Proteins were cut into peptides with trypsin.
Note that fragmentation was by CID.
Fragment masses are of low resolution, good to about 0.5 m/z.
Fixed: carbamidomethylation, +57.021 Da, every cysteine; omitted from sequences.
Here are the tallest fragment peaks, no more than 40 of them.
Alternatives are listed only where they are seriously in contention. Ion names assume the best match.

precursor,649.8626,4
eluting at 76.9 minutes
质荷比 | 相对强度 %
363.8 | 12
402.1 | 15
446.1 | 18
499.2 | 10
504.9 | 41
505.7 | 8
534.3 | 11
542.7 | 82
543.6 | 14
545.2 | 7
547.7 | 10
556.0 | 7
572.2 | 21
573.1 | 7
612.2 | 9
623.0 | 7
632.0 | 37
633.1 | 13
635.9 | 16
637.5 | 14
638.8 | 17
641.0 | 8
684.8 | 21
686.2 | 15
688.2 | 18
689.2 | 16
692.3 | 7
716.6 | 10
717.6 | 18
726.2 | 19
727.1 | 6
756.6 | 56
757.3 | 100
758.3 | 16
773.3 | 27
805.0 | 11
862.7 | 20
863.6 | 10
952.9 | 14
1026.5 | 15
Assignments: 757.3 y13²⁺, 542.7 b10²⁺ or y14³⁺, 504.9 y13³⁺, 446.1 y4, 1026.5 b18²⁺, 952.9 b17²⁺, 692.3 y6, 545.2 y5
Ranked matches:
1) SPPHIPEVNIPERPVLEFVSALR (90%)
Mods: none
Elemental formula: C119H190N32O33
Theoretical neutral mass: 2595.4173 Da
Matched intensity: 36%
Bond coverage: 4 of 22
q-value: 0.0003
Measured neutral mass: 2595.421 Da
Order taken from the database: S1-I10, P11-E17, S20-R23